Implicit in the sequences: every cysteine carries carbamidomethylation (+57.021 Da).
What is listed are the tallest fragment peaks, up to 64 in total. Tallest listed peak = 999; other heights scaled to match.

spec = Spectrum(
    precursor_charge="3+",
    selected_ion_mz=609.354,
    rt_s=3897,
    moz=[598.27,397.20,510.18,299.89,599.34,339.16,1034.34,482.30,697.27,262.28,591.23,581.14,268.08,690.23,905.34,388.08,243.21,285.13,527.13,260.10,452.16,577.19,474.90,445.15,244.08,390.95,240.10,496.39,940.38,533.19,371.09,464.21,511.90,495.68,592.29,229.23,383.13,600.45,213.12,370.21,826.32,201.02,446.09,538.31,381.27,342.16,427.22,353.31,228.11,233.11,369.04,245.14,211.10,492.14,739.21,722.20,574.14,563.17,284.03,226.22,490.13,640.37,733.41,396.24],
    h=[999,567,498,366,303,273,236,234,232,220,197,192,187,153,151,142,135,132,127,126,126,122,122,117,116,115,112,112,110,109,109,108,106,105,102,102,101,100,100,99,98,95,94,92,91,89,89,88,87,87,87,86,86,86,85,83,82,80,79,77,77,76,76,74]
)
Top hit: INGLELVFNEVPIQLK 0.99
Modifications: none
Monoisotopic mass: 1825.0349 Da
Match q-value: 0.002
Neutral mass: 1825.040 Da
Stretches of unproven order: I1-N2, L4-E5, V7-F8, P12-I13, L15-K16
Fragment assignments: y2 = 260.10, y3 = 388.08, y5 = 598.27, y5^2 = 299.89, y6 = 697.27, y7 = 826.32, y8 = 940.38, b2 = 228.11, b3 = 285.13, b5 = 527.13, b6 = 640.37, y3-NH3 = 371.09, b5-NH3 = 510.18, y5 13C = 599.34

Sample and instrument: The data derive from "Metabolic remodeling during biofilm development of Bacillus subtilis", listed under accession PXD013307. Organism of origin: Bacillus subtilis subsp. subtilis NCIB 3610 = ATCC 6051 = DSM 10. Sample conditions: strain: NCIB 3610; material: pellicle biofilm cells; time: 32 h. The protease here was trypsin. Fragmentation was carried out by HCD. Fragment masses are of low resolution, good to about 0.5 m/z.